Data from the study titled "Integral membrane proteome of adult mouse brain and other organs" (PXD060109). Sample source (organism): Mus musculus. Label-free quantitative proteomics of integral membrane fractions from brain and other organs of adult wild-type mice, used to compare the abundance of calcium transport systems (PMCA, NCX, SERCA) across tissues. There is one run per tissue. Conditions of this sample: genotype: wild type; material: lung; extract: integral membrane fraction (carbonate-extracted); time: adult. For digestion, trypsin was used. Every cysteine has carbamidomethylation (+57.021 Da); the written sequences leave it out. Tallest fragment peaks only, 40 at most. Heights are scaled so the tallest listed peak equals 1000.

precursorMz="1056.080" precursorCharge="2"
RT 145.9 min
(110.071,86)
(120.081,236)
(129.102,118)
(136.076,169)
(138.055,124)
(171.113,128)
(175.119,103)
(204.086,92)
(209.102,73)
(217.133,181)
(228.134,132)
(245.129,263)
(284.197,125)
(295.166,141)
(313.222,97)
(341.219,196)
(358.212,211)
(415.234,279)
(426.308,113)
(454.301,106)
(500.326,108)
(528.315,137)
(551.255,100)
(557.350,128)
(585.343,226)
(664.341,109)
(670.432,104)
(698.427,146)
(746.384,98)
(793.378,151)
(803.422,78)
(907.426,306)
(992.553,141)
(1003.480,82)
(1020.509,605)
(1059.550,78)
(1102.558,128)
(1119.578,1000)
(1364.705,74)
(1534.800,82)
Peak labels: y2 +LY at 295.166, b2 +AH at 209.102, b5 +LND at 551.255, b6 +L at 664.341, b7 +E at 793.378, b8 +N at 907.426, b9 +I at 1020.509, b10 +V at 1119.578, b9-NH3 at 1003.480, b10-NH3 at 1102.558, int. LG at 171.113, int. PF-CO at 217.133, int. LN at 228.134, int. PF at 245.129, int. LGI at 284.197, int. LGIG at 341.219, int. PFL at 358.212, int. PFLG at 415.234, int. PFLGI at 528.315, int. PFLGIG at 585.343, immonium H at 110.071, immonium F at 120.081, immonium Y at 136.076
Sequences that fit:
- AHLNDLENIVPFLGIGLLY	0.90
PTMs: none | Calculated mass: 2110.1463 Da | Intensity explained: 74% | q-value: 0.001 | Source protein: Microsomal glutathione S-transferase 1 (Mgst1, Q91VS7) | Location: 75-93 | Neutral mass: 2110.145 Da | Cleavage: one end was not made by the enzyme | Order not fixed by the main ion series: A1-H2, L3-D5, P11-L17, L18-Y19